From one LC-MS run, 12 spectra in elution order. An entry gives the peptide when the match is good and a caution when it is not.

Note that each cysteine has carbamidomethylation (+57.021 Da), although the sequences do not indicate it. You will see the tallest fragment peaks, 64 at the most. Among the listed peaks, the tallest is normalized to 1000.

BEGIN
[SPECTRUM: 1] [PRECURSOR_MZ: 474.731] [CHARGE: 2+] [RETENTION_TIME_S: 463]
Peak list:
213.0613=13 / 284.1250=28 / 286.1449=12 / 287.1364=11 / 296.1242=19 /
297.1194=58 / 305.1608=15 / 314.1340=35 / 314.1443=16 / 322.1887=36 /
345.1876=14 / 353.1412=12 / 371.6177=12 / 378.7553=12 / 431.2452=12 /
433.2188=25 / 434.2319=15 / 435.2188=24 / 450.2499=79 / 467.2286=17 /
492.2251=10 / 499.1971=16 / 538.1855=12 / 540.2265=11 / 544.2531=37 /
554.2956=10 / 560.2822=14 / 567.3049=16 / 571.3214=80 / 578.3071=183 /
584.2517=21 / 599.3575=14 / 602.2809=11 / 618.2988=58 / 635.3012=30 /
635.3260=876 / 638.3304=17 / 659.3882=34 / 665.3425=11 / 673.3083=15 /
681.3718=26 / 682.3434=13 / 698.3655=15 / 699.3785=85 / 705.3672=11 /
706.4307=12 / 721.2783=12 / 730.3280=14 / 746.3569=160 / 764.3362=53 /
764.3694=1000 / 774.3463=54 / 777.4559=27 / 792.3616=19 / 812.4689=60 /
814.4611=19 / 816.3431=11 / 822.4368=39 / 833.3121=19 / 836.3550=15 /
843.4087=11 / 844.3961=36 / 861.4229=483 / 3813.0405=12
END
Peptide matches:
* SPEGQQFR [0.99]
Interpreted peaks: 284.1250 [internal PEG] | 286.1449 [a3+] | 296.1242 [b3-H2O+] | 305.1608 [y2-NH3+] | 314.1340 [b3+] | 314.1443 [internal GQQ] | 322.1887 [y2+] | 353.1412 [b4-H2O+] | 433.2188 [y3-NH3+] | 450.2499 [y3+] | 578.3071 [y4+] | 618.2988 [y5-NH3+] | 635.3260 [y5+] | 746.3569 [y6-H2O+] | 764.3694 [y6+] | 774.3463 [b7+] | 843.4087 [y7-H2O+] | 844.3961 [y7-NH3+] | 861.4229 [y7+]

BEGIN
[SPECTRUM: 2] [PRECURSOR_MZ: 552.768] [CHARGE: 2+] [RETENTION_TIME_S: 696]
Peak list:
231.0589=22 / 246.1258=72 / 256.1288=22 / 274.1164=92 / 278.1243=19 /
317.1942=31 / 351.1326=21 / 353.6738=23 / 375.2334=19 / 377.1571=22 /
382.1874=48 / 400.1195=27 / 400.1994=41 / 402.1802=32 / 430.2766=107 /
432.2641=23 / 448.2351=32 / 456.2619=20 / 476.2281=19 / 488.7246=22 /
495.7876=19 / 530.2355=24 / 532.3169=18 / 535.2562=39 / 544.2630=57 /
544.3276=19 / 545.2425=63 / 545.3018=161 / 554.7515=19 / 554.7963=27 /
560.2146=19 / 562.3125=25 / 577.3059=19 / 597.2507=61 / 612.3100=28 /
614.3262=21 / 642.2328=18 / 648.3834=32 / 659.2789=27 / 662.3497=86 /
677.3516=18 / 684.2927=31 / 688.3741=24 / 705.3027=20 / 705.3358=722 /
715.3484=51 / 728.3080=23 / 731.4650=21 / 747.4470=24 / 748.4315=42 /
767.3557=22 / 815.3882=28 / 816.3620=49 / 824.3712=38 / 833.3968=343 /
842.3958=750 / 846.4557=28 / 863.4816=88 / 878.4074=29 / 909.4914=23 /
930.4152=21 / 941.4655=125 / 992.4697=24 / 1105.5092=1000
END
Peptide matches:
* YVHCDLAAR [0.99]
Interpreted peaks: 317.1942 [y3+] | 382.1874 [b3-H2O+] | 400.1994 [b3+] | 430.2766 [y4+] | 545.3018 [y5+] | 705.3358 [y6+] | 842.3958 [y7+] | 930.4152 [b8+] | 941.4655 [y8+]

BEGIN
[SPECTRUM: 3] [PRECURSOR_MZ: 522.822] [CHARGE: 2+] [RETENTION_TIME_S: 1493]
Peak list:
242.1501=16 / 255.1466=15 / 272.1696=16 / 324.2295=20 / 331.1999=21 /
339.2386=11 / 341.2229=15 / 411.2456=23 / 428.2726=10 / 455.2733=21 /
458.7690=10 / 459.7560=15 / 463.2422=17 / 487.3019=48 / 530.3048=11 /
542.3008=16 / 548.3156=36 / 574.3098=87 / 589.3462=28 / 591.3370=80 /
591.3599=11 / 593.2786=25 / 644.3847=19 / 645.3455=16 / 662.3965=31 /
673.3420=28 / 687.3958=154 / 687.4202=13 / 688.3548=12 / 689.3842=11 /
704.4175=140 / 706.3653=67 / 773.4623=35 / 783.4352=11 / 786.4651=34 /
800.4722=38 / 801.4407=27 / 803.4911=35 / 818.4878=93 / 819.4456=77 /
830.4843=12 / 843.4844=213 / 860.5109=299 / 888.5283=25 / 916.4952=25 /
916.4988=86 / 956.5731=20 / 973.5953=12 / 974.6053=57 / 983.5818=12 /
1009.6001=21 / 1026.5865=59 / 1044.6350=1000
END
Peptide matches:
* AIGVIYRPR [0.99]
Interpreted peaks: 242.1501 [b3+] | 255.1466 [y2-NH3+] | 272.1696 [y2+] | 341.2229 [b4+] | 411.2456 [y3-NH3+] | 428.2726 [y3+] | 487.3019 [y8++] | 574.3098 [y4-NH3+] | 591.3370 [y4+] | 687.3958 [y5-NH3+] | 704.4175 [y5+] | 773.4623 [b7+] | 786.4651 [y6-NH3+] | 803.4911 [y6+] | 843.4844 [y7-NH3+] | 860.5109 [y7+] | 956.5731 [y8-NH3+] | 973.5953 [y8+] | 1044.6350 [precursor+]
Probably mixed in: KPLIMMSPK/2 at m/z 522.80, with 331.1999 [y3+] | 339.2386 [b3+] | 593.2786 [y5+] | 706.3653 [y6+] | 801.4407 [b7+] | 819.4456 [y7+] | 916.4988 [y8+]

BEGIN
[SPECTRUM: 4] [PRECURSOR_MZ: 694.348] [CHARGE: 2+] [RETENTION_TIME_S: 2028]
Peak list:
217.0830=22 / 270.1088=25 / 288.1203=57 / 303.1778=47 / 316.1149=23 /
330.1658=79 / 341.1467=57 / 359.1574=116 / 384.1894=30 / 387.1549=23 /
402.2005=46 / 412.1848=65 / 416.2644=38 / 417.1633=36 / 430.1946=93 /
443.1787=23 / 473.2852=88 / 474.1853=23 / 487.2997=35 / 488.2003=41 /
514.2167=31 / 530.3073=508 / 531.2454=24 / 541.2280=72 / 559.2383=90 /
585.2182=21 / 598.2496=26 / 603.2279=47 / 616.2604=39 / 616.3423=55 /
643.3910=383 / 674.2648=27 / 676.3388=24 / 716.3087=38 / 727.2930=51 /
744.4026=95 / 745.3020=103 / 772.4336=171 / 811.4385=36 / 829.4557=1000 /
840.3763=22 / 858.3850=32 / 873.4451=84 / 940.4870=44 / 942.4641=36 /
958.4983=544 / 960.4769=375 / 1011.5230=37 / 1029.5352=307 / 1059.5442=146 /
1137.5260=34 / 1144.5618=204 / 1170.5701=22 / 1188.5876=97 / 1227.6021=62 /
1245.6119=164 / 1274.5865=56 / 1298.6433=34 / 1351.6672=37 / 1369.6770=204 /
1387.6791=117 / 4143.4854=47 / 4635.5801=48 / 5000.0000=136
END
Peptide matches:
* AATDAEGEIGGLQR [0.99]
Interpreted peaks: 217.0830 [internal TD] | 270.1088 [internal ATD-H2O] | 288.1203 [internal ATD] | 303.1778 [y2+] | 316.1149 [internal DAE] | 341.1467 [b4-H2O+] | 359.1574 [b4+] | 387.1549 [internal AEGE] | 402.2005 [a5+] | 412.1848 [b5-H2O+] | 416.2644 [y3+] | 417.1633 [internal TDAE] | 430.1946 [b5+] | 473.2852 [y4+] | 530.3073 [y5+] | 531.2454 [a6+] | 541.2280 [b6-H2O+] | 559.2383 [b6+] | 598.2496 [b7-H2O+] | 616.2604 [b7+] | 643.3910 [y6+] | 727.2930 [b8-H2O+] | 745.3020 [b8+] | 772.4336 [y7+] | 811.4385 [y8-H2O+] | 829.4557 [y8+] | 840.3763 [b9-H2O+] | 858.3850 [b9+] | 940.4870 [y9-H2O+] | 958.4983 [y9+] | 1011.5230 [y10-H2O+] | 1029.5352 [y10+] | 1144.5618 [y11+] | 1227.6021 [y12-H2O+] | 1245.6119 [y12+] | 1298.6433 [y13-H2O+] | 1387.6791 [precursor+]
Probably mixed in: SLEVSEQEAIQR/2 at m/z 694.86, with 330.1658 [b3+] | 487.2997 [y4+] | 616.3423 [y5+] | 744.4026 [y6+] | 873.4451 [y7+] | 960.4769 [y8+] | 1059.5442 [y9+] | 1188.5876 [y10+]

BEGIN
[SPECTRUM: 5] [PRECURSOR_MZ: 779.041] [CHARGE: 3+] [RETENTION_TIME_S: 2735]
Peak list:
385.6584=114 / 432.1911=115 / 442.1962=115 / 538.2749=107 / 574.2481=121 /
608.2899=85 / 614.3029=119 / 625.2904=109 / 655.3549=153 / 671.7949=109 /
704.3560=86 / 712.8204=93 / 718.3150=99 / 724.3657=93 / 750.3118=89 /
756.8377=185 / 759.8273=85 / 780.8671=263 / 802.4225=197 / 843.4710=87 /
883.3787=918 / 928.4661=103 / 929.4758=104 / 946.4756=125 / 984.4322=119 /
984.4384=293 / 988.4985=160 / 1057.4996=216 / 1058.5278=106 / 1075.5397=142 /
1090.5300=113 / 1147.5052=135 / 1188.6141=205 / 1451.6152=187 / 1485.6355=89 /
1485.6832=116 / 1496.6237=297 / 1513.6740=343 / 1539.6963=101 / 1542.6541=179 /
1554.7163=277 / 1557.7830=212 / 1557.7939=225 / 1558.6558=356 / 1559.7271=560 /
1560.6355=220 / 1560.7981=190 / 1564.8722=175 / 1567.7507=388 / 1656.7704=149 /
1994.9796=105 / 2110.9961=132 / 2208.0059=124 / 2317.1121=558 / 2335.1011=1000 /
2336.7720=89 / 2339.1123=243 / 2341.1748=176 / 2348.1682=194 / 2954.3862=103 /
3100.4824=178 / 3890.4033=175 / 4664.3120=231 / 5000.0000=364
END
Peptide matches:
* KGQVGGQFWSIYTPCEHQGR [0.90]
Interpreted peaks: 442.1962 [y7++] | 538.2749 [b10++] | 574.2481 [y9++] | 608.2899 [y5-H2O+] | 655.3549 [b7+] | 802.4225 [b8+] | 883.3787 [y7+] | 984.4322 [y8+] | 988.4985 [b9+] | 1075.5397 [b10+] | 1147.5052 [y9+] | 1188.6141 [b11+] | 2335.1011 [precursor+]

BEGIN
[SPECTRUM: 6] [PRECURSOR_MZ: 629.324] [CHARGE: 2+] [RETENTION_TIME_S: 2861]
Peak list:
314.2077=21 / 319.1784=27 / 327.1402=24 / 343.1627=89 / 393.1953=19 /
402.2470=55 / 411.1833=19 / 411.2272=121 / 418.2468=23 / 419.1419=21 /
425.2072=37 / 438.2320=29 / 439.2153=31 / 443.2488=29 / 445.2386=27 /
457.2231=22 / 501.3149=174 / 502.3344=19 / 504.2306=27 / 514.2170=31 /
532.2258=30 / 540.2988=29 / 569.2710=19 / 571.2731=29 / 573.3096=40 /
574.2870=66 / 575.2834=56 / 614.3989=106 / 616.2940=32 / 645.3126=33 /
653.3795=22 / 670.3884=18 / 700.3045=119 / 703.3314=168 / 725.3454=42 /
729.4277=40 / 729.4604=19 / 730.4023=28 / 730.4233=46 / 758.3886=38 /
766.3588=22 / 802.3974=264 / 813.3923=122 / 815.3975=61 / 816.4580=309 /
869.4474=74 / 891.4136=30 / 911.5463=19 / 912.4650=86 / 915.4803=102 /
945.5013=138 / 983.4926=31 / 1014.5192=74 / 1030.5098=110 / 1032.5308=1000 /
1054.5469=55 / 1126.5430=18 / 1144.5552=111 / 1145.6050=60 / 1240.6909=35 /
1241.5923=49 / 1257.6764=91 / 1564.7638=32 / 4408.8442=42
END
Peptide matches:
* LNDLVEYYTK [0.99]
Interpreted peaks: 343.1627 [b3+] | 393.1953 [y6-NH3++] | 411.2272 [y3+] | 438.2320 [b4-H2O+] | 439.2153 [b4-NH3+] | 574.2870 [y4+] | 703.3314 [y5+] | 802.3974 [y6+] | 915.4803 [y7+] | 1030.5098 [y8+] | 1126.5430 [y9-H2O+] | 1144.5552 [y9+]

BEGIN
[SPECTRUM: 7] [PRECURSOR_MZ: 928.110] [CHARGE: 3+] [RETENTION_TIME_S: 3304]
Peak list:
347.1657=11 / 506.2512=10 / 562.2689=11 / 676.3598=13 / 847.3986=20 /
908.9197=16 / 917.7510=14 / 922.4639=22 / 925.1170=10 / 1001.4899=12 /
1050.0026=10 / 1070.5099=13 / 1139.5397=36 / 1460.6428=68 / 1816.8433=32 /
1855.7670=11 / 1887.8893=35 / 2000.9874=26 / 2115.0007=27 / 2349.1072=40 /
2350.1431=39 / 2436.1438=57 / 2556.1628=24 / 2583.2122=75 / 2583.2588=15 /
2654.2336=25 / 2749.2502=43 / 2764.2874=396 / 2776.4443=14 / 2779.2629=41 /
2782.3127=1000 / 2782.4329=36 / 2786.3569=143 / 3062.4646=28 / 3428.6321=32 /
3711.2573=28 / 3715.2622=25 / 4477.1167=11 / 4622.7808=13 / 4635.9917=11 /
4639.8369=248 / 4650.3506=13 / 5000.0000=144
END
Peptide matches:
* QAFSAYNLALKDPASENDGDLHYSR [0.99]
Interpreted peaks: 347.1657 [b3+] | 562.2689 [y4+] | 847.3986 [y7+] | 908.9197 [y16++] | 1139.5397 [y20++] | 1460.6428 [y13+] | 1816.8433 [y16+] | 1887.8893 [y17+] | 2000.9874 [y18+] | 2115.0007 [y19+] | 2349.1072 [y21+] | 2436.1438 [y22+] | 2583.2122 [y23+] | 2654.2336 [y24+] | 2782.3127 [precursor+]

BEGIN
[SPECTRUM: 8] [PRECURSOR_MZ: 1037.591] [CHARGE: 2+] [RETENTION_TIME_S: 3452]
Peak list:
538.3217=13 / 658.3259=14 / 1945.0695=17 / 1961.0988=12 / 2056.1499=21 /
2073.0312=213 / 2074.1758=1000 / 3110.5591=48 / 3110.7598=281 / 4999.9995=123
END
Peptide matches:
* IPIDVIVLDRPGKPEGPMK [0.60]
Interpreted peaks: 538.3217 [b5+] | 658.3259 [y6+] | 1961.0988 [y18+] | 2074.1758 [precursor+]

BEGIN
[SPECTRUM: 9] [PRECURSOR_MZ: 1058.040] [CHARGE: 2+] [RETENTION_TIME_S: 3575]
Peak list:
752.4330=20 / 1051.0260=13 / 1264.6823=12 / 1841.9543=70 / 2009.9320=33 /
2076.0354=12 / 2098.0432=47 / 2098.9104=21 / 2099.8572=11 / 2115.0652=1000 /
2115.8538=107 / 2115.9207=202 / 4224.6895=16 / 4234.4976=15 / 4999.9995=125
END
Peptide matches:
* ICPNTQHIISVSADGSIFR [0.60]
Interpreted peaks: 1264.6823 [y12+] | 1841.9543 [y17+] | 2115.0652 [precursor+]

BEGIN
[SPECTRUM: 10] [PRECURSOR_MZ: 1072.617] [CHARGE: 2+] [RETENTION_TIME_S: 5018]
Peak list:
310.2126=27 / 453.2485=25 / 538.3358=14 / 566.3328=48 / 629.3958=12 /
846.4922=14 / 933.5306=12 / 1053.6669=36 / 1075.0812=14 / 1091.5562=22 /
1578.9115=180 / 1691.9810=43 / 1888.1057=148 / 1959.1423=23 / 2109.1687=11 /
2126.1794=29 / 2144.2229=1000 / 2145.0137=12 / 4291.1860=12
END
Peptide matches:
* NAAPVLPQYHPTLLLELVR [0.90]
Interpreted peaks: 310.2126 [internal PVL] | 453.2485 [b5+] | 538.3358 [a6+] | 566.3328 [b6+] | 629.3958 [y5+] | 846.4922 [y14++] | 1053.6669 [y9+] | 1091.5562 [b10+] | 1578.9115 [y13+] | 1691.9810 [y14+] | 1888.1057 [y16+] | 1959.1423 [y17+] | 2144.2229 [precursor+]

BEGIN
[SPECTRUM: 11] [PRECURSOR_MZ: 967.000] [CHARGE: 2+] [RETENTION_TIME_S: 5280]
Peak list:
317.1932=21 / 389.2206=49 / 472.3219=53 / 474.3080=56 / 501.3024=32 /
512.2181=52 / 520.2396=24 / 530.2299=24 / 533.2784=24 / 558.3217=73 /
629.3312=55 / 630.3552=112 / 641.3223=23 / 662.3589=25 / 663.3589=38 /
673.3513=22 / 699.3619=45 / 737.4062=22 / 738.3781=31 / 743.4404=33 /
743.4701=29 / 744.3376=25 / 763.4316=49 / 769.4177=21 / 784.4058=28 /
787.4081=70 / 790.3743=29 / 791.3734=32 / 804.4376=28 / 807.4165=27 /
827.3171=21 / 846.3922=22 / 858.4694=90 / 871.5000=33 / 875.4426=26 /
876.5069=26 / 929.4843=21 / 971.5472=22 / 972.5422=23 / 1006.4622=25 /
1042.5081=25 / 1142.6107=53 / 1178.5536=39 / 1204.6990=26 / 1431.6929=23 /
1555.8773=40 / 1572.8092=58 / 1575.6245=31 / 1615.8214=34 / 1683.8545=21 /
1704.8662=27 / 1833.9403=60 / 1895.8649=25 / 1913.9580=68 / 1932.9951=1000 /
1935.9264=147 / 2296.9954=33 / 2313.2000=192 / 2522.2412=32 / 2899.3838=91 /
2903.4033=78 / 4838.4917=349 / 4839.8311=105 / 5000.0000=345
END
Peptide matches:
* FGLALECGNIDIALEAAR [0.90]
Interpreted peaks: 317.1932 [y3+] | 389.2206 [b4+] | 630.3552 [y6+] | 743.4404 [y7+] | 791.3734 [b7+] | 858.4694 [y8+] | 971.5472 [y9+] | 972.5422 [y9+ 13C] | 1142.6107 [y11+] | 1431.6929 [y13+] | 1615.8214 [y15+] | 1932.9951 [precursor+]

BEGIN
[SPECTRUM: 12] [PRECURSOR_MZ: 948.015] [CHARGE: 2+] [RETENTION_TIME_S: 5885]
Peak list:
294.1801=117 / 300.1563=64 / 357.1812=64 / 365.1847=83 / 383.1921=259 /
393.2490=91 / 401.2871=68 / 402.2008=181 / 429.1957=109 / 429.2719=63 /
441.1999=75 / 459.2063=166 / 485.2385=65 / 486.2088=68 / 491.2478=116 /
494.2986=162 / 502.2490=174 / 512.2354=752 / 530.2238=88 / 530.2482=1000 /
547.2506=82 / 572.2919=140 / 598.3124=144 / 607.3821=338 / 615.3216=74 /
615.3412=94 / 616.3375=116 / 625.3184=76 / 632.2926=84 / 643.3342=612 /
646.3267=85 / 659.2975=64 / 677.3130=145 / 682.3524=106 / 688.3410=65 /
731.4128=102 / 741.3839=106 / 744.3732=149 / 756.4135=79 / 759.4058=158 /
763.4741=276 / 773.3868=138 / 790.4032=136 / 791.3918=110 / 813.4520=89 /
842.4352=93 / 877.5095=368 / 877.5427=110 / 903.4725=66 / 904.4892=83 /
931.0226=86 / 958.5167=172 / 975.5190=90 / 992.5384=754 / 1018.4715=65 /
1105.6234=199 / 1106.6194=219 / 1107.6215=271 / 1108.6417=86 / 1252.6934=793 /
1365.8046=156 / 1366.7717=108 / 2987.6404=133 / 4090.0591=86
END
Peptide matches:
* ADLTEIFLDNGVLTVFK [0.99]
Interpreted peaks: 294.1801 [y2+] | 300.1563 [b3+] | 383.1921 [b4-H2O+] | 393.2490 [y3+] | 459.2063 [internal DLTE] | 491.2478 [internal TEIF] | 494.2986 [y4+] | 502.2490 [a5+] | 512.2354 [b5-H2O+] | 530.2482 [b5+] | 607.3821 [y5+] | 625.3184 [b6-H2O+] | 643.3342 [b6+] | 763.4741 [y7+] | 790.4032 [b7+] | 877.5095 [y8+] | 903.4725 [b8+] | 975.5190 [y9-NH3+] | 992.5384 [y9+] | 1105.6234 [y10+] | 1106.6194 [y10+ 13C] | 1107.6215 [y10+ 13C2] | 1252.6934 [y11+] | 1365.8046 [y12+]

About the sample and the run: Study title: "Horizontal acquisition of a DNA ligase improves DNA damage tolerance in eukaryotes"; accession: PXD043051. This one is from Adineta vaga. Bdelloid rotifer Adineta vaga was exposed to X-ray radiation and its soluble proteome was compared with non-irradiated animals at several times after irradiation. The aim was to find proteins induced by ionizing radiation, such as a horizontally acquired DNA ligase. Sample conditions: material: whole animal soluble protein extract. Digested with trypsin. Instrument: timsTOF Pro.